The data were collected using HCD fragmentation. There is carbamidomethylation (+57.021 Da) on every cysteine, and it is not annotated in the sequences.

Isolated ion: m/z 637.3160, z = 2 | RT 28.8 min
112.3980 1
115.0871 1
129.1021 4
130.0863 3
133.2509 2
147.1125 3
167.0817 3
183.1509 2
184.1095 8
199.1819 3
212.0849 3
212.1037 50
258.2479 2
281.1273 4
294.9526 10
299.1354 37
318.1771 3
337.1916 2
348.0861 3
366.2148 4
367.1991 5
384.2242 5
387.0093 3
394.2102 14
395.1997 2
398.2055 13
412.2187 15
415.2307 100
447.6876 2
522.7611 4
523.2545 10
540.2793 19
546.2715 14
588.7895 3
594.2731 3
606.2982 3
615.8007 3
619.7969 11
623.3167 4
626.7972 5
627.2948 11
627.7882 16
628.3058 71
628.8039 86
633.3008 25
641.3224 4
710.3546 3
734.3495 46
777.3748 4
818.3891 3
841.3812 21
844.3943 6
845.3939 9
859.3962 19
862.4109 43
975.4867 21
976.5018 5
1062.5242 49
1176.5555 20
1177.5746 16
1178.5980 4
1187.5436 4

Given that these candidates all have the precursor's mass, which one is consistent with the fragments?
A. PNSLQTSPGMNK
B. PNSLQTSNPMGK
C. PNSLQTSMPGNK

Option C, PNSLQTSMPGNK.

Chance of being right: 0.99
Marked peaks: {"415.23": "y4", "628.80": "precursor-NH3^2", "628.31": "precursor-H2O^2", "212.10": "b2", "1062.52": "y10", "734.35": "y7", "862.41": "y8", "299.14": "b3", "633.30": "y6", "841.38": "b8-H2O", "975.49": "y9", "1176.56": "y11", "859.40": "b8", "540.28": "b5", "412.22": "b4", "546.27": "y5", "394.21": "b4-H2O", "398.21": "y4-NH3", "523.25": "b5-NH3", "845.39": "y8-NH3", "184.11": "a2", "844.39": "y8-H2O", "384.22": "a4", "623.32": "b6-H2O", "641.32": "b6", "522.76": "y10-H2O^2", "129.10": "y1-H2O", "281.13": "b3-H2O", "147.11": "y1", "710.35": "b7-H2O", "588.79": "y11^2", "130.09": "y1-NH3", "318.18": "y3"}